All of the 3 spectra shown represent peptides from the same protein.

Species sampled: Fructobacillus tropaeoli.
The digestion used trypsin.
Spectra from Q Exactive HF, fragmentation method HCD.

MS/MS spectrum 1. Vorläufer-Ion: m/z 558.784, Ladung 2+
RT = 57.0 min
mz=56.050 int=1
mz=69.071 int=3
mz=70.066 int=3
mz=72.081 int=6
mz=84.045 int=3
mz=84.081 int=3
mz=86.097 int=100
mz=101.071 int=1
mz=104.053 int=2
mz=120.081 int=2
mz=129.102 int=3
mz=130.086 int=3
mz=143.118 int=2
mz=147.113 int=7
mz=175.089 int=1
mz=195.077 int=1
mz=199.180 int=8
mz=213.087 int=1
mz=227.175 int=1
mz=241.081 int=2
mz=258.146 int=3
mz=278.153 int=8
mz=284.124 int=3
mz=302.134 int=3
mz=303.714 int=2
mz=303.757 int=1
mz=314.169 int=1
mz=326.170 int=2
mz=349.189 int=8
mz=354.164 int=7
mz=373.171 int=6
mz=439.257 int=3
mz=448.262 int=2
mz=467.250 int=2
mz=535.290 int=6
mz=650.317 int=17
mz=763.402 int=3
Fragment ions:
72.081 → immonium V
84.045 → a1
84.081 → immonium K-NH3
86.097 → immonium L/I
101.071 → immonium Q
104.053 → immonium M
129.102 → y1-H2O
130.086 → y1-NH3
147.113 → y1
199.180 → internal LI-CO
213.087 → a2
227.175 → internal LI
241.081 → b2
258.146 → internal SVA
278.153 → y2
284.124 → internal DSV-H2O
302.134 → internal DSV
326.170 → a3
349.189 → y3
354.164 → b3
373.171 → internal DSVA
439.257 → a4
448.262 → y4
467.250 → b4
535.290 → y5
650.317 → y6
763.402 → y7
Best candidate: [Gln->pyro-Glu]-QELIDSVAMK - 99%

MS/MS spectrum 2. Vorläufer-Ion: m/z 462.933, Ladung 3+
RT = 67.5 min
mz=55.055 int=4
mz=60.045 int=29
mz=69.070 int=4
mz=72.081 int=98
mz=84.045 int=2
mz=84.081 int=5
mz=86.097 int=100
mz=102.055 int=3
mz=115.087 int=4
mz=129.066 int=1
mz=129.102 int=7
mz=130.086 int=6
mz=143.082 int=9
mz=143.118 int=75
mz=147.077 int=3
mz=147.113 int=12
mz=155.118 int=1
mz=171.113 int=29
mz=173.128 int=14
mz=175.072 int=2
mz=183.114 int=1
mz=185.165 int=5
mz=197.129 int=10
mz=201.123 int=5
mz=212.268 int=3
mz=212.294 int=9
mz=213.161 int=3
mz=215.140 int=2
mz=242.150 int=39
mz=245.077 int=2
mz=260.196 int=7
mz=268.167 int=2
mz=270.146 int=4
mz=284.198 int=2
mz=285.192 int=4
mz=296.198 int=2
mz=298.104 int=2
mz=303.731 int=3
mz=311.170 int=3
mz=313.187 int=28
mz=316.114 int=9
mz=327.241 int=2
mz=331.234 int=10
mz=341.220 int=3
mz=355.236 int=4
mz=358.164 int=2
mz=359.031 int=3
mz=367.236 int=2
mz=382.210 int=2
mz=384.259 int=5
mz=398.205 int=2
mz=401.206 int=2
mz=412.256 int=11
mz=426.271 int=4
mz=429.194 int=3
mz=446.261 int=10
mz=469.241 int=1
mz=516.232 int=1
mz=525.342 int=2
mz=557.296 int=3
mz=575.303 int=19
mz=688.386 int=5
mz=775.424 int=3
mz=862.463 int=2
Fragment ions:
60.045 → immonium S
72.081 → immonium V
84.045 → immonium E-H2O
84.081 → immonium K-NH3
86.097 → immonium L/I
102.055 → immonium E
115.087 → internal AA-CO
129.102 → y1-H2O
130.086 → y1-NH3
143.082 → internal AA
143.118 → a2
147.077 → internal SS-CO
147.113 → y1
171.113 → b2
173.128 → internal LS-CO
175.072 → internal SS
183.114 → internal LS-H2O
185.165 → internal VL-CO
201.123 → internal LS
213.161 → internal VL
242.150 → b3
245.077 → internal ED
260.196 → y2
284.198 → internal AVL
285.192 → a4
298.104 → internal EDA-H2O
313.187 → b4
316.114 → internal EDA
331.234 → y3
341.220 → internal VAAV
355.236 → internal AAVL
384.259 → a5
412.256 → b5
429.194 → internal IEDA
446.261 → y4
525.342 → b6
557.296 → y5-H2O
575.303 → y5
688.386 → y6
775.424 → y7
Best candidate: AVAAVLSSIEDALK - 99%

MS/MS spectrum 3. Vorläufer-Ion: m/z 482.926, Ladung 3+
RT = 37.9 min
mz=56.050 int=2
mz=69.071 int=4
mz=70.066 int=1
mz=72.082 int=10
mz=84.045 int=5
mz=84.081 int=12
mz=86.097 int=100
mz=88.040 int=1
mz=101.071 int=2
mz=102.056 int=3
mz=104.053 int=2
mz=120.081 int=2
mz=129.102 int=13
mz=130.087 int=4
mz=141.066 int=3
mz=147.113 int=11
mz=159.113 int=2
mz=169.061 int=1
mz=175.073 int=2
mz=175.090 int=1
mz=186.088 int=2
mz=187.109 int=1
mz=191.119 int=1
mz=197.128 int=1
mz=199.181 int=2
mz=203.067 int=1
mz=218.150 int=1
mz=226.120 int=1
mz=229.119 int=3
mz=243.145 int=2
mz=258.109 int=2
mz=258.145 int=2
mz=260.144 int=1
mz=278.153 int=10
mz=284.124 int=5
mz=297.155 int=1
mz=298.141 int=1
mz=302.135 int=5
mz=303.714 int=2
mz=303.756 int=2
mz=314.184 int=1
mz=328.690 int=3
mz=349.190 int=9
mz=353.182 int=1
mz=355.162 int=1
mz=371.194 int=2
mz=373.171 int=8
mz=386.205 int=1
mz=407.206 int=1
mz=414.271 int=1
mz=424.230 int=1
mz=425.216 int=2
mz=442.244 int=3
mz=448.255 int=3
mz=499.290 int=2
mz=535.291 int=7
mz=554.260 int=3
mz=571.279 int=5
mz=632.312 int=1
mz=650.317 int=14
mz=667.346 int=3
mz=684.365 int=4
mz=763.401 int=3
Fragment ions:
72.082 → immonium V
84.045 → immonium E-H2O
84.081 → immonium K-NH3
86.097 → immonium L/I
88.040 → immonium D
101.071 → immonium Q
102.056 → immonium E
104.053 → immonium M
129.102 → y1-H2O
130.087 → y1-NH3
147.113 → y1
159.113 → internal SV-CO
169.061 → b2-NH3
175.073 → internal DS-CO
186.088 → b2
187.109 → internal SV
203.067 → internal DS
229.119 → internal ID
243.145 → internal NK
258.109 → internal QE
258.145 → internal SVA
260.144 → y2-H2O
278.153 → y2
284.124 → internal DSV-H2O
297.155 → b3-NH3
302.135 → internal DSV
314.184 → b3
349.190 → y3
353.182 → internal QEL-H2O
371.194 → internal QEL
373.171 → internal DSVA
386.205 → internal KQE
424.230 → b4-H2O
425.216 → b4-NH3
442.244 → b4
448.255 → y4
499.290 → internal KQEL
535.291 → y5
554.260 → b5-NH3
571.279 → b5
632.312 → y6-H2O
650.317 → y6
667.346 → b6-NH3
684.365 → b6
763.401 → y7
Best candidate: ANKQELIDSVAMK - 99%

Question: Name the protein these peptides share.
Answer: DNA-binding protein HU (FTRO_0011000, A0A3F3H072).

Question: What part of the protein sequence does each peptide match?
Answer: ANKQELIDSVAMK (2-14), QELIDSVAMK (5-14), AVAAVLSSIEDALK (25-38).

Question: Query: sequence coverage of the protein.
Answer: 27/91 residues (30%).